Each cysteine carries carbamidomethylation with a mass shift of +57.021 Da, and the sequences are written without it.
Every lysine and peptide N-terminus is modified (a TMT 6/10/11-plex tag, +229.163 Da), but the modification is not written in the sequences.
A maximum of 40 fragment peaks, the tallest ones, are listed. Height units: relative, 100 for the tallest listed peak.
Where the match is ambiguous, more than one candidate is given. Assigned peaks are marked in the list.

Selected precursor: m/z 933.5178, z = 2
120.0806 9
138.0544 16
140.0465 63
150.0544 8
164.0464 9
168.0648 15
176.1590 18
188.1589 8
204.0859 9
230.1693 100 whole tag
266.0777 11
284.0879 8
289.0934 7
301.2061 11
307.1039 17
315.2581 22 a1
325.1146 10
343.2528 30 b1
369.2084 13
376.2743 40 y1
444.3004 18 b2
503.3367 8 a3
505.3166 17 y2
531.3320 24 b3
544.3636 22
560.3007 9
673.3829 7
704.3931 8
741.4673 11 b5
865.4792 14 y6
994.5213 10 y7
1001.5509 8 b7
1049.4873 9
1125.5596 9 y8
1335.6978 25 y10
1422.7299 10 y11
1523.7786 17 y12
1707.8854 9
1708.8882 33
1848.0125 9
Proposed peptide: ITSPLMESSSVEK
P(correct): 99%
Mods: only the fixed ones | Precursor error: -0.6 ppm | Matched intensity: 52% | Cleavages seen: 8 of 12 | From protein: Proteasome subunit alpha type (NEMVEDRAFT_v1g168163, A7S9Y7) | Taxon: Nematostella vectensis

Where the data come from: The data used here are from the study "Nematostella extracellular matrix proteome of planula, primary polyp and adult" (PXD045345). Origin (species): Nematostella vectensis. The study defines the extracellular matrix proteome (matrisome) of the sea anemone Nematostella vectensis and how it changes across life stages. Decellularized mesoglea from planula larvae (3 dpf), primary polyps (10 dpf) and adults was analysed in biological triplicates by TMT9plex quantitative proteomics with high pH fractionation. Sample conditions: material: decellularized mesoglea (extracellular matrix). The proteins were cleaved with trypsin. Tandem mass spectra were obtained on Q Exactive.